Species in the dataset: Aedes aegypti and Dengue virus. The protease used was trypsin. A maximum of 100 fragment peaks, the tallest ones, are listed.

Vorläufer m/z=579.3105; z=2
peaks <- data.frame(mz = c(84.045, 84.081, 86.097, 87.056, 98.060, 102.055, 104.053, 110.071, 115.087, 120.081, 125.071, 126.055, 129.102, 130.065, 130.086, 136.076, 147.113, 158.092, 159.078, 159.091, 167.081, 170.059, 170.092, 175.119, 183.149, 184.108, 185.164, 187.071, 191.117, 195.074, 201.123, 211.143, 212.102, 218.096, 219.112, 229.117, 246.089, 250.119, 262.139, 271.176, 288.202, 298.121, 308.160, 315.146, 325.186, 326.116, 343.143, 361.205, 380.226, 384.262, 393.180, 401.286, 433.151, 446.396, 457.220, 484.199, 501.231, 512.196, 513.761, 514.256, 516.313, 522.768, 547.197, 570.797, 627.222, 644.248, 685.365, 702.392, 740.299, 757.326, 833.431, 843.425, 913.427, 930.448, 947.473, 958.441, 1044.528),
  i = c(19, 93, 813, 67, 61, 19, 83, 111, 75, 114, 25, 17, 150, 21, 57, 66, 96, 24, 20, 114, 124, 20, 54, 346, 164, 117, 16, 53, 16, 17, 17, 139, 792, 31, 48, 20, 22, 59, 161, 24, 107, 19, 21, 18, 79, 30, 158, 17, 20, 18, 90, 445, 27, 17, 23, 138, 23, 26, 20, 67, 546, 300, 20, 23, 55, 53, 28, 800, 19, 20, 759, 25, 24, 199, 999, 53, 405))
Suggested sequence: IPNMWDLLR [confident, 99%]
Mods: none
Formula: C53H84N14O13S
Theoretical neutral mass: 1156.6063 Da
Precursor mass error: +0.1 ppm
Share of listed intensity explained: 79%
Bond coverage: 8 of 8
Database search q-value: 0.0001
Protein: PRA1 family protein (AaeL_AAEL010794, Q16RX8)
Residues: 36-44
Explained peaks:
947.47  y7
86.10  imm. L/I
702.39  y5
212.10  int(PN)
833.43  y6
516.31  y4
401.29  y3
1044.53  y8
175.12  y1
522.77  y8²⁺
930.45  y7-NH3
183.15  a2
343.14  int(PNM)
211.14  b2
184.11  int(PN-CO)
159.09  imm. W
288.20  y2
104.05  imm. M
325.19  b3
87.06  imm. N
514.26  y8-NH3²⁺
644.25  int(PNMWD)
218.10  int(NM-CO)
685.37  y5-NH3
433.15  int(MWD)
158.09  y1-NH3
271.18  y2-NH3
570.80  precursor-NH3²⁺
246.09  int(NM)
308.16  b3-NH3
513.76  y8-H2O²⁺
757.33  b6
547.20  int(NMWD)
229.12  int(DL)
740.30  b6-NH3
384.26  y3-NH3
201.12  int(DL-CO)